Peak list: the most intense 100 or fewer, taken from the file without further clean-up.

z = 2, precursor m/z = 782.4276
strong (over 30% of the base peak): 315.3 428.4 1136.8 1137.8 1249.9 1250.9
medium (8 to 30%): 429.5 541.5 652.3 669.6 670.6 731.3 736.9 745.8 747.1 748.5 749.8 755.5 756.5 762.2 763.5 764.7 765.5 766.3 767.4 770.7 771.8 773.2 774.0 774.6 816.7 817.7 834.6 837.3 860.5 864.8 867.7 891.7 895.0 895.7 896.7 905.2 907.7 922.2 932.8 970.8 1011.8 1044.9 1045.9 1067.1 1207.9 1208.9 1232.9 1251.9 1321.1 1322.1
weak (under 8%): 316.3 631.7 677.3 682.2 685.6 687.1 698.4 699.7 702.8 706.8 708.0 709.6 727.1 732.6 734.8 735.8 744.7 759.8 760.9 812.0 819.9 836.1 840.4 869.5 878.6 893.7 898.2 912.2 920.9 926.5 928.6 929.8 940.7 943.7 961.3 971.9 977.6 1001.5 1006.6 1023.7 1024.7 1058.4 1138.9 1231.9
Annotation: b10 (1249.9); b10 13C (1250.9); b9 (1136.8); y4 (428.4); y3 (315.3); b9 13C (1137.8); y7 (816.7); y10 (1207.9); y9 (1044.9); b6 (748.5); y11 (1321.1); y7 13C (817.7); b10-NH3 (1232.9); y4 13C (429.5); b7 (895.7); y5 (541.5); y11 13C (1322.1); y6 (669.6); b8 (1023.7); b7-NH3 (878.6); b10-H2O (1231.9); b8-NH3 (1006.6); b8 13C (1024.7)
Leading candidate: DQIYDIFQLLPAK - confident, 99%
Modified residues: none; Formula: C74H114N16O21; Theoretical neutral mass: 1562.8344 Da; Bond coverage: 8 of 12; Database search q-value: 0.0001

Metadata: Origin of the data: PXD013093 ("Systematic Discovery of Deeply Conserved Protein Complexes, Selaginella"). The sample analysed here came from Selaginella moellendorffii. Sample details: run type: fraction series; material: green tissue; extract: native protein extract, size exclusion chromatography; fraction: SEC fraction 26. Protein cleavage by trypsin. Acquisition instrument: Orbitrap Fusion Lumos. Fragment m/z values are accurate only to about 0.5.